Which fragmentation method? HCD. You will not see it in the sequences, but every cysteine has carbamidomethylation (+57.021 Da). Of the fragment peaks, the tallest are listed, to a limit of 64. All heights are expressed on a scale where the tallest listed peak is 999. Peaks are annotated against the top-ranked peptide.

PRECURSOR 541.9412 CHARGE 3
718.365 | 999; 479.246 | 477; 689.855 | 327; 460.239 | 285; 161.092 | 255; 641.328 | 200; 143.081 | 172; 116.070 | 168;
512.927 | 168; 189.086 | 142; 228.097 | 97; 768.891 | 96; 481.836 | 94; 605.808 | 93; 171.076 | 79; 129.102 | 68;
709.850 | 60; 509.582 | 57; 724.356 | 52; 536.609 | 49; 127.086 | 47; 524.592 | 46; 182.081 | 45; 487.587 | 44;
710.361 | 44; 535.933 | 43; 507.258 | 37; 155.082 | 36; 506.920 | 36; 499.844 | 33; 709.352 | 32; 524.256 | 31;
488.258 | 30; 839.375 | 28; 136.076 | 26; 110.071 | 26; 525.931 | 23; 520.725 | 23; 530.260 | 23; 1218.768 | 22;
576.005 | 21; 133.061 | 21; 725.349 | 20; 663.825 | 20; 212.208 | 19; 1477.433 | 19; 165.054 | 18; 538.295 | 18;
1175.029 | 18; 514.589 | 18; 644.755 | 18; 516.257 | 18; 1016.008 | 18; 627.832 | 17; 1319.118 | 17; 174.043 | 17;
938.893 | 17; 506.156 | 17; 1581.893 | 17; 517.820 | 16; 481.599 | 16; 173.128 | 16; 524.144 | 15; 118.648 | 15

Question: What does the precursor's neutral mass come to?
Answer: Neutral mass: 1622.802 Da; formula: (m/z − 1.00728) × 3.

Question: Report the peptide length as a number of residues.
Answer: Its length is 15 residues.

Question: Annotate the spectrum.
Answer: int(GP-CO) (127.086); immonium Y (136.076); int(GP) (155.082); a2 (161.092); b2-H2O (171.076); y1 (182.081); b2 (189.086); b3-H2O (228.097); y12+++ (460.239); b10++ (479.246); y14+++ (512.927); prec-H2O+++ (535.933); y4 (538.295); y10++ (605.808); y11++ (641.328); b13-NH3++ (663.825); y12++ (689.855); y13-H2O++ (709.352); y13-NH3++ (709.850); y13++ (718.365); y6 (724.356); y14++ (768.891); y7 (839.375)

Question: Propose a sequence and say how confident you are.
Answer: STGPAKSRDGERTVY
Confidence in the match: almost certain